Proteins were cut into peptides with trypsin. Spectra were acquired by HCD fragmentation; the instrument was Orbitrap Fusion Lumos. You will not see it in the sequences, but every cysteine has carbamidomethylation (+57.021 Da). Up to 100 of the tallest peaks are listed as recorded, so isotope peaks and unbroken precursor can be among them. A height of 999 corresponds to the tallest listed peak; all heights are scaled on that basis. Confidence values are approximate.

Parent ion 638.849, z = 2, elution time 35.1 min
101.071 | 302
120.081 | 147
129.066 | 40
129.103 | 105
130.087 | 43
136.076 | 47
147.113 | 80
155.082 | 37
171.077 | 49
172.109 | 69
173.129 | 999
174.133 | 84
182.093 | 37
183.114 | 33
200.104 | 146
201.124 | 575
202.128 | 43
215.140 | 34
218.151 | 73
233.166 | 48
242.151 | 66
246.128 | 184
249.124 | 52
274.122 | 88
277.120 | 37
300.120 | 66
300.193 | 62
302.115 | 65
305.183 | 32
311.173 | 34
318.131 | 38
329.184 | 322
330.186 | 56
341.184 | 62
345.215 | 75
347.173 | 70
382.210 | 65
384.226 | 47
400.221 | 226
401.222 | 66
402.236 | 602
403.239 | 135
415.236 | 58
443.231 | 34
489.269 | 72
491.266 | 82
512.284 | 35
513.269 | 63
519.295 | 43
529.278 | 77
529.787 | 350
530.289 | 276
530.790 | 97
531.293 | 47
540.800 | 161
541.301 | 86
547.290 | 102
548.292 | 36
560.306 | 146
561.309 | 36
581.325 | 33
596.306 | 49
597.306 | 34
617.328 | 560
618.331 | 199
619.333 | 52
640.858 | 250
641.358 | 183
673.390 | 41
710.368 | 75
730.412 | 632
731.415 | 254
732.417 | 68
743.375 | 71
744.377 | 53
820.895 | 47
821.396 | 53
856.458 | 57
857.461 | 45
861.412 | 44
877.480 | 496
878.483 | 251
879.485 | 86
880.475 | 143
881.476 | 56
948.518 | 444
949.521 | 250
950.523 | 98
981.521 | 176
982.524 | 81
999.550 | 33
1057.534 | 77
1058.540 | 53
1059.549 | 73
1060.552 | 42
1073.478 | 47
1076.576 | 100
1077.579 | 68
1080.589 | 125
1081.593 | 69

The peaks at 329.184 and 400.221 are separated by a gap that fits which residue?
The residue matching the gap of 71.037 is alanine (A), residue mass 71.037.

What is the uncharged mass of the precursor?
1275.683 Da. Working: subtract the proton mass 1.00728 from the m/z, then multiply by 2.

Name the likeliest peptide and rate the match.
1) SLQAFISQPSAK | 99%

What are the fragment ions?
173.129 -> a(2); 730.412 -> y(7); 402.236 -> y(4); 201.124 -> b(2); 617.328 -> y(6); 877.480 -> y(8); 948.518 -> y(9); 529.787 -> y(10)-H2O²⁺; 329.184 -> b(3); 101.071 -> Q immonium; 530.289 -> y(10)-H2O²⁺ isotope; 731.415 -> y(7) isotope; 878.483 -> y(8) isotope; 949.521 -> y(9) isotope; 400.221 -> b(4); 618.331 -> y(6) isotope; 120.081 -> F immonium; 200.104 -> internal-QA; 403.239 -> y(4) isotope; 129.103 -> y(1)-H2O; 547.290 -> b(5); 1076.576 -> y(10); 950.523 -> y(9) 2nd isotope; 530.790 -> y(10)-H2O²⁺ 2nd isotope; 879.485 -> y(8) 2nd isotope; 174.133 -> a(2) isotope; 147.113 -> y(1); 529.278 -> b(5)-H2O; 218.151 -> y(2); 1059.549 -> b(10); 347.173 -> internal-QAF; 172.109 -> internal-QA-CO; 732.417 -> y(7) 2nd isotope; 1077.579 -> y(10) isotope; 242.151 -> internal-LQ; 401.222 -> b(4) isotope; 382.210 -> b(4)-H2O; 513.269 -> y(5)-NH3; 330.186 -> b(3) isotope; 619.333 -> y(6) 2nd isotope; 384.226 -> y(4)-H2O; 531.293 -> y(10)-H2O²⁺ 3rd isotope; 130.087 -> y(1)-NH3; 519.295 -> a(5); 202.128 -> b(2) isotope; 1060.552 -> b(10) isotope; 548.292 -> b(5) isotope; 512.284 -> y(5)-H2O; 311.173 -> b(3)-H2O; 183.114 -> b(2)-H2O; 305.183 -> y(3)

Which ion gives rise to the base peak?
m/z: 173.129 | Ion: a(2) | Description: the first 2 residues (SL), charge 1+, minus CO

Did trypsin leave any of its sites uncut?
None were missed.